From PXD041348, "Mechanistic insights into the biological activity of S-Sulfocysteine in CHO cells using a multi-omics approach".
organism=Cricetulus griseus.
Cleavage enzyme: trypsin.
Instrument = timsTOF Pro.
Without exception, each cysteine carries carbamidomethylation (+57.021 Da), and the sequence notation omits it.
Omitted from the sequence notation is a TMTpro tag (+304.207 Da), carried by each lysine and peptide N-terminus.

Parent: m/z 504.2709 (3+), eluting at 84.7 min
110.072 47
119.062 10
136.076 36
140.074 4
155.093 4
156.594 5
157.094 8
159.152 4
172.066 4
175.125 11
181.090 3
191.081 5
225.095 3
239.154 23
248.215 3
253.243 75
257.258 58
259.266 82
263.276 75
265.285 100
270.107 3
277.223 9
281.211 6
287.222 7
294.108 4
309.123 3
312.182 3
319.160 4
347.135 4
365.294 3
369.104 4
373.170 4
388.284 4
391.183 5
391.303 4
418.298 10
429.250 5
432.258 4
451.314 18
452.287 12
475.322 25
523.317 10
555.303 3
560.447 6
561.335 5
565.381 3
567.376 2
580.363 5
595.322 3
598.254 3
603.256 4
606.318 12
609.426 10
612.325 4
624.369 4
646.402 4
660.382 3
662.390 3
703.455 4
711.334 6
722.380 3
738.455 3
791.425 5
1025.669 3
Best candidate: FATLYSPDHR, likely
Neutral mass: 1509.791 Da
Fragment matches:
ion	m/z
imm H	110.072
imm Y	136.076
y_2^2+	156.594
y_2	312.182
b_1	452.287
b_2	523.317
b_3	624.369